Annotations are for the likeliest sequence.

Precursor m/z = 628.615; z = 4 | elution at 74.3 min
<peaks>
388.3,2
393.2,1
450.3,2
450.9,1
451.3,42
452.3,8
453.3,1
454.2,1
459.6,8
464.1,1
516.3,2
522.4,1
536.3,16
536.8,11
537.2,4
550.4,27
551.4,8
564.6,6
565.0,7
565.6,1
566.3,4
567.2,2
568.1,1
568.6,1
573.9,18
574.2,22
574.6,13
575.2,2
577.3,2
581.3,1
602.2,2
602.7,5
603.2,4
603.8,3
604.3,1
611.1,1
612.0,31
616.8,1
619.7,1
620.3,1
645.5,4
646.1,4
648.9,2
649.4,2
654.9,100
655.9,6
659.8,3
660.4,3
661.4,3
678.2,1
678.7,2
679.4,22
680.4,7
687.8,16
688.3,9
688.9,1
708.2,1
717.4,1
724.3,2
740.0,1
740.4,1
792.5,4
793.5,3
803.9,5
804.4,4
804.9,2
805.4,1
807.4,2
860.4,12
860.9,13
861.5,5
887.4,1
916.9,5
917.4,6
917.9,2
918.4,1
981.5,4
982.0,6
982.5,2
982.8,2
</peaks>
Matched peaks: {"y1+": 451.3, "y2+": 550.4, "y3+": 679.4, "y4+": 792.5, "b11+++": 536.3, "b12++": 860.9, "b12+++": 574.2, "b13+++": 612.0, "b14++": 981.5, "b14+++": 654.9, "b15+++": 687.8, "y1+ 13C": 452.3, "y2+ 13C": 551.4, "y3+ 13C": 680.4}
ID: (tmtpro)-TLEHLQLSHDQLLEVK(tmtpro)
Est. probability: 0.99
Next best: n/a
Modifications: a TMTpro tag on the N-terminus and a TMTpro tag on K16
Elemental formula: C100[13C]14H189N25[15N]4O33
Calculated monoisotopic mass: 2510.4354 Da
Share of listed intensity explained: 59%
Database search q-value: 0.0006
Protein match: Hexokinase-2 (HK2, P52789)

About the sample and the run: The sample was obtained from Homo sapiens. The sample: strain: Ramos; material: cells; extract: streptavidin enrichment of probe-labelled proteins (protein-directed ABPP); method: TMT multiplex, MS3, Orbitrap; multiplexed conditions: DMSO or competitors FWG-1A, FWG-1B, FWG-2A, FWG-2B (50 µM, 3 h) followed by alkyne probes FWG-3A, FWG-3B, FWG-4A, FWG-4B (10 µM, 1 h); fraction: 07. Digested with trypsin. The spectra were recorded with CID fragmentation. Expect fragment mass errors of up to 0.5 m/z.